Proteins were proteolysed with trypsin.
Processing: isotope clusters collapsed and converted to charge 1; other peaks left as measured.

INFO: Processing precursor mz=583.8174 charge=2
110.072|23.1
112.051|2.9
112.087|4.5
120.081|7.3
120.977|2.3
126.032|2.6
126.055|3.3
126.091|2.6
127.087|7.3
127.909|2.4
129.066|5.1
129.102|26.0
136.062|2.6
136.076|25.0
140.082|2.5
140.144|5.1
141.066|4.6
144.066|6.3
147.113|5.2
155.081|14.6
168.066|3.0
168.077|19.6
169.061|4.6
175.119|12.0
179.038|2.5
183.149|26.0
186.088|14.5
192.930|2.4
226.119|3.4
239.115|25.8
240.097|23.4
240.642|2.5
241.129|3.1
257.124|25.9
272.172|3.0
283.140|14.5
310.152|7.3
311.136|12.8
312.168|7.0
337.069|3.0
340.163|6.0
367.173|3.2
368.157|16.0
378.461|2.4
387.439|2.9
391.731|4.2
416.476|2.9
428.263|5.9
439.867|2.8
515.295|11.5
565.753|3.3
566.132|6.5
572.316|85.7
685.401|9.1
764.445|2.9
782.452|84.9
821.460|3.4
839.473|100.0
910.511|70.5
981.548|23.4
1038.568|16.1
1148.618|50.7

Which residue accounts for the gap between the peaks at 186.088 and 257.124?
Gap: 71.036 | Match: alanine (A) | Residue mass: 71.037

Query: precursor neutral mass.
In daltons, 1165.620, from (m/z − 1.00728) × 2.

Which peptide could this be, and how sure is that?
QGAAGPIGSVGPR
Confidence in the match: confident, 99%

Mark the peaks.
imm R-NH3: 112.087
int GP-CO: 127.087
int GA: 129.066
int GP: 155.081
b2-H2O: 168.077
b2-NH3: 169.061
y1: 175.119
b2: 186.088
int AGP: 226.119
b3-H2O: 239.115
b3-NH3: 240.097
b3: 257.124
y2: 272.172
b4-H2O: 310.152
b4-NH3: 311.136
y3-NH3: 312.168
b5-H2O: 367.173
b5-NH3: 368.157
y8++: 391.731
y4: 428.263
y5: 515.295
y6: 572.316
y7: 685.401
y8-H2O: 764.445
y8: 782.452
y9-H2O: 821.460
y9: 839.473
y10: 910.511
y11: 981.548
y12: 1038.568

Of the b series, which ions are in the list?
b2 and b3.

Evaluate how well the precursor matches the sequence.
Since the calculated m/z is 583.8175, the error works out to -0.1 ppm.